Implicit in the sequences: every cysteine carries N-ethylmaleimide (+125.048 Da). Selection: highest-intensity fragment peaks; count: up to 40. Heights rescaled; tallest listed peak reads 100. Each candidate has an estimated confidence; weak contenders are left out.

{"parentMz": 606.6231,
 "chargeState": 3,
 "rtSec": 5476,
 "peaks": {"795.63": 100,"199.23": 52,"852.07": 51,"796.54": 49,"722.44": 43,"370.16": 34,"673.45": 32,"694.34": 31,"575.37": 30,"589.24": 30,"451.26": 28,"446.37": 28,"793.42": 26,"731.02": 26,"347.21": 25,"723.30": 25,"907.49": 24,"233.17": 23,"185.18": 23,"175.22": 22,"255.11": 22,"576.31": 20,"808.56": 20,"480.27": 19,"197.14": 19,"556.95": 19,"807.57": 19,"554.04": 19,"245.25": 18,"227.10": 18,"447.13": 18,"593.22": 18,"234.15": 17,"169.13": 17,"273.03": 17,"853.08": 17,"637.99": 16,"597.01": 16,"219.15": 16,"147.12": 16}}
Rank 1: (ac)-DDPVTNLNNAFEVAEK (confidence 85%)
Bond coverage: 9 of 15
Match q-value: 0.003
Precursor neutral mass: 1816.847 Da
Order taken from the database: D1-D2, V4-N8, A14-E15
Explained peaks: 147.12 is y1, 255.11 is b2-H2O, 273.03 is b2, 347.21 is y3, 370.16 is b3, 446.37 is y4, 451.26 is b4-H2O, 575.37 is y5, 722.44 is y6, 723.30 is y6 isotope, 793.42 is y7, 907.49 is y8

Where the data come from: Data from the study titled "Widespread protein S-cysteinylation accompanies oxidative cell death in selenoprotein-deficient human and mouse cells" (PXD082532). The study's record names Homo sapiens and Mus musculus. The study asks whether disrupting selenocysteine metabolism upstream of GPX4 drives oxidative cell death, measuring protein S-cysteinylation. PSTK-knockout human HT-1080 cells and Txnrd1-knockout mouse Pfa1 cells were treated with or without buthionine sulfoximine to deplete glutathione, in the presence of liproxstatin-1, and cysteinylated, NEM-capped and unmodified cysteines were quantified in the same run. enzyme=trypsin. Acquisition details: instrument Orbitrap Fusion Lumos, fragmentation HCD. The fragment scans are low resolution (about ±0.5 m/z).